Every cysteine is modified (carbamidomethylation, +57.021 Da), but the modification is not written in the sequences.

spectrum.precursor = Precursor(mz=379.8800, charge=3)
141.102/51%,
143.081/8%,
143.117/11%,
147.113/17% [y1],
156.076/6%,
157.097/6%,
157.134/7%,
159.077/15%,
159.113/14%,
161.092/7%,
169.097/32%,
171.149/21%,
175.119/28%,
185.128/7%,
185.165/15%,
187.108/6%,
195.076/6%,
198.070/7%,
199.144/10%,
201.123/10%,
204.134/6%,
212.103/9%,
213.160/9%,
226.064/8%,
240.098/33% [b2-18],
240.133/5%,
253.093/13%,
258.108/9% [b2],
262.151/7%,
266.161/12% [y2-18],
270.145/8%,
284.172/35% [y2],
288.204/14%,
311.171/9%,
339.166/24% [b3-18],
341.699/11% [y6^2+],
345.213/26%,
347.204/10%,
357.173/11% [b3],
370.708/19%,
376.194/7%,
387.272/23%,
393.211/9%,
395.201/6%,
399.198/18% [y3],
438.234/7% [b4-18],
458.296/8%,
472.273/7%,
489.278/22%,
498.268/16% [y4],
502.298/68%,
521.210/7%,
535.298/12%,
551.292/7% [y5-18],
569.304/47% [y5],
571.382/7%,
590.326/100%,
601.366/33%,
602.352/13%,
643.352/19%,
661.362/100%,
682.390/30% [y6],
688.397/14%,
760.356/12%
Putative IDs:
#1 EQVVLAVDHK: 99%
Mass error: -0.7 ppm
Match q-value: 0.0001
Neutral mass: 1136.618 Da
Stretches of unproven order: E1-Q2

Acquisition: The sample analysed here came from Caenorhabditis elegans. Recorded for this sample: material: whole worm lysate, RNA bait pulldown; time: gravid adult; medium: NGM plates with E. coli HB101. Cleavage enzyme: trypsin. Spectra were acquired on Q Exactive. Peaks come from MaxQuant's processed lists, in which most multiply charged fragments are given as 1+.